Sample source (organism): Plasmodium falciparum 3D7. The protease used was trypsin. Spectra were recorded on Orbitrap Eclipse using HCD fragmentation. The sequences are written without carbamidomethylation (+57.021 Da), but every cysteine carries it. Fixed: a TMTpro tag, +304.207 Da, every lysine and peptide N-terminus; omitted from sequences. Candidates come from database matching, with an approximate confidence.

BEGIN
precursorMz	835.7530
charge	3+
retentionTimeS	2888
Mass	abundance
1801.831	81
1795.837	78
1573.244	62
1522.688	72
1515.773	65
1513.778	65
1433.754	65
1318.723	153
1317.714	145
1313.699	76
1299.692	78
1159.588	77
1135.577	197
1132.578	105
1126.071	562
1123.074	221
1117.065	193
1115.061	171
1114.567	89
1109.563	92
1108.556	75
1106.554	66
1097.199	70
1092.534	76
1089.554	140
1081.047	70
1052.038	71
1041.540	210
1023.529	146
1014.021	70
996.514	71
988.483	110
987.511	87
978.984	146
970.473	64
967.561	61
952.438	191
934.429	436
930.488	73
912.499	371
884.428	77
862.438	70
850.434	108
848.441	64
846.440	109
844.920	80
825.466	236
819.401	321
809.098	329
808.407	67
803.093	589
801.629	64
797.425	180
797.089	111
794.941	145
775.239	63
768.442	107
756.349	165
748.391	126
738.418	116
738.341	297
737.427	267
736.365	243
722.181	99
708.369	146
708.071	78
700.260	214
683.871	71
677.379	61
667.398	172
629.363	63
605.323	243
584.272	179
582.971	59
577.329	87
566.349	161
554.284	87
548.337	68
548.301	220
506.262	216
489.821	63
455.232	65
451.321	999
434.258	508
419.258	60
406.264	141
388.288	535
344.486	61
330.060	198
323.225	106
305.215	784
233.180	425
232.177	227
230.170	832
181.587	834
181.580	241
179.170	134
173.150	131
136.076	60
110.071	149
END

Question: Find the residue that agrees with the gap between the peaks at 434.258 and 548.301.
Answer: Spacing 114.043 -> asparagine (N), residue mass 114.043.

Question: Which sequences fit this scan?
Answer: ENGMT(ph)DKESGTTDK [firm, 99%]

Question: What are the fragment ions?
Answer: 305.215 is whole tag, 406.264 is a1+, 434.258 is b1+, 451.321 is y1+, 548.301 is b2+, 548.337 is y2-H2O+, 566.349 is y2+, 577.329 is a3+, 605.323 is b3+, 667.398 is y3+, 677.379 is int(DKE), 683.871 is b7-H3PO4++, 708.369 is a4+, 736.365 is b4+, 737.427 is y8++, 748.391 is b8-H3PO4++, 768.442 is y4+, 794.941 is y9++, 803.093 is precursor-H3PO4+++, 819.401 is b5-H3PO4+, 825.466 is y5+, 912.499 is y6+, 930.488 is y12-H3PO4++, 934.429 is b6-H3PO4+, 970.473 is y12-H2O++, 978.984 is b13-H3PO4++, 987.511 is y13-H3PO4++, 1023.529 is y7-H2O+, 1041.540 is y7+

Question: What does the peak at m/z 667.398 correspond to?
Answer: Ion: y3+. m/z: 667.398. Corresponds to the last 3 residues (TDK), charge 1+.

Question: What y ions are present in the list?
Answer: y1, y2, y3, y4, y5, y6, y7, y8 and y9.